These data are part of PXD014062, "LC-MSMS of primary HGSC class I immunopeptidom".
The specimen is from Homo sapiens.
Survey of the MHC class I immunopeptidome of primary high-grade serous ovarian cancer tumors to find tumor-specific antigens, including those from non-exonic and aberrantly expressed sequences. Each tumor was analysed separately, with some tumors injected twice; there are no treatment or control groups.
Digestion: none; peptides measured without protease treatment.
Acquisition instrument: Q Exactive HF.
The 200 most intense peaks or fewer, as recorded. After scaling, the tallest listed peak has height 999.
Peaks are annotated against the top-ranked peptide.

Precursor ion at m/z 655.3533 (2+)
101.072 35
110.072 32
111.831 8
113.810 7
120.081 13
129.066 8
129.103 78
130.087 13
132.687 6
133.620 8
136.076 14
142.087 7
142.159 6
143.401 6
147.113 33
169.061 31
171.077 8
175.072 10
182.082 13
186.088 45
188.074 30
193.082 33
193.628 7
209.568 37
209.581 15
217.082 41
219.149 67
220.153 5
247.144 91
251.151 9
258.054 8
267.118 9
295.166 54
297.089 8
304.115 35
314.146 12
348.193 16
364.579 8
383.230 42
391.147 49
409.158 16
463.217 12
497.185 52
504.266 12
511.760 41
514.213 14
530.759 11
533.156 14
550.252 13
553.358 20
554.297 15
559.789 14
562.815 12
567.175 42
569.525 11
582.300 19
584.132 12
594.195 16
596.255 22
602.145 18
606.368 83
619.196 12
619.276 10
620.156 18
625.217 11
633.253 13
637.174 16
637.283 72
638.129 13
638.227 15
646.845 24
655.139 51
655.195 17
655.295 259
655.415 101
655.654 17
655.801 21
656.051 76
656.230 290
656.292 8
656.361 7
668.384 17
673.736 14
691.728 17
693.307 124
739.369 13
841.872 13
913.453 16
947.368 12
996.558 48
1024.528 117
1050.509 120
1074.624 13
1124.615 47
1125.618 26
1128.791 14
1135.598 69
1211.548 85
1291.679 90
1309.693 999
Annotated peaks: 101.072 Imm-Q, 110.072 Imm-H, 129.103 y1-18, 130.087 y1-17, 147.113 y1, 169.061 b2-17, 186.088 b2, 314.146 b3, 553.358 y4, 554.297 y9-17^2, 562.815 y9^2, 582.300 b10^2, 646.845 p-17^2, 668.384 y5, 913.453 b8, 996.558 y8, 1050.509 b9, 1124.615 y9, 1125.618 y9 iso1, 1309.693 p
Candidate peptides:
  GQQTNLDRHLK (very strong, 99%)
Mods: none
Backbone bonds with an ion: 7 of 10
Observed mass: 1308.692 Da